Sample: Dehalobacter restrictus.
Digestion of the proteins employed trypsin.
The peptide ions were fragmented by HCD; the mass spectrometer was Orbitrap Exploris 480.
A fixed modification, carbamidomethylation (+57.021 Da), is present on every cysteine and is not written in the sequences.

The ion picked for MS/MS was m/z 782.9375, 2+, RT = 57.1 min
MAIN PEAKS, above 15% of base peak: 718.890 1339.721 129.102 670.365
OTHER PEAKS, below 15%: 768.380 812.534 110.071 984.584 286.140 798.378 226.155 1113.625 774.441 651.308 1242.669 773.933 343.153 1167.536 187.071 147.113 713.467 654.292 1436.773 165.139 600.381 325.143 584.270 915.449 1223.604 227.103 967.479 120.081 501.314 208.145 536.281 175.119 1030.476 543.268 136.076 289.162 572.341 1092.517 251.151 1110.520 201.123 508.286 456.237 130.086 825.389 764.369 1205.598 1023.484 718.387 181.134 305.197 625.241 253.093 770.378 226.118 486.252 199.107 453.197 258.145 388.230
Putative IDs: {"KPPEEGDVIVLVGGR": "99%"}
PTMs: none | Elemental formula: C69H117N19O22 | Theoretical neutral mass: 1563.8621 Da | Share of listed intensity explained: 56% | Taxon: Dehalobacter restrictus | Residues the ladder does not order: G6-D7
Matched peaks: 718.89 (y14^2), 1339.72 (y13), 670.37 (y13^2), 812.53 (y8), 984.58 (y10), 226.16 (b2), 1113.63 (y11), 774.44 (parent-H2O^2 M+1), 1242.67 (y12), 773.93 (parent-H2O^2), 187.07 (int. EG), 713.47 (y7), 1436.77 (y14), 600.38 (y6), 227.10 (int. PE), 501.31 (y5), 208.15 (b2-H2O), 175.12 (y1), 289.16 (y3), 305.20 (b3-H2O), 199.11 (int. PE-CO), 453.20 (int. PPEE), 388.23 (y4)